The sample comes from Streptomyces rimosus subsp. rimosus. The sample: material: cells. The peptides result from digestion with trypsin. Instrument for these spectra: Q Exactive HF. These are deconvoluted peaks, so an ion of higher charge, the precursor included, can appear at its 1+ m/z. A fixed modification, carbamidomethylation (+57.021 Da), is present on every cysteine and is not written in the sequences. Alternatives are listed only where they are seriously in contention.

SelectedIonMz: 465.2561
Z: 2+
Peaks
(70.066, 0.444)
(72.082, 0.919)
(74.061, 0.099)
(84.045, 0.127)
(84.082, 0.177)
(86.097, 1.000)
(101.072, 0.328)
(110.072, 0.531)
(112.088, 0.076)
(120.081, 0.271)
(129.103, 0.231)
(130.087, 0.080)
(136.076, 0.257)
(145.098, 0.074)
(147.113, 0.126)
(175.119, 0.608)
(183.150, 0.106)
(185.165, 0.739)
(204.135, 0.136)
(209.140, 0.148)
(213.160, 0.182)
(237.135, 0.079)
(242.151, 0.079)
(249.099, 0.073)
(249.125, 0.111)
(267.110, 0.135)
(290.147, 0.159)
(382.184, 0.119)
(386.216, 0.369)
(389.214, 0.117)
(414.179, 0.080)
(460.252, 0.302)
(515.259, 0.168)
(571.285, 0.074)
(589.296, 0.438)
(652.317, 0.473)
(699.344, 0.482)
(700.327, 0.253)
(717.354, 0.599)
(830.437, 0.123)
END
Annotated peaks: [(86.097, "imm. L/I"), (72.082, "imm. V"), (185.165, "a2"), (175.119, "y1"), (717.354, "y6"), (699.344, "y6-18"), (589.296, "y5"), (101.072, "imm. Q"), (460.252, "y4"), (700.327, "y6-17"), (213.160, "b2"), (290.147, "y2"), (84.045, "imm. E-18"), (830.437, "y7"), (389.214, "y3"), (242.151, "int LQ"), (112.088, "imm. R-17"), (571.285, "y5-18")]
Rank 1: VLQEAVDR (confidence 99%)
Modifications: none
Calculated mass: 928.4978 Da
Error: -0.2 ppm
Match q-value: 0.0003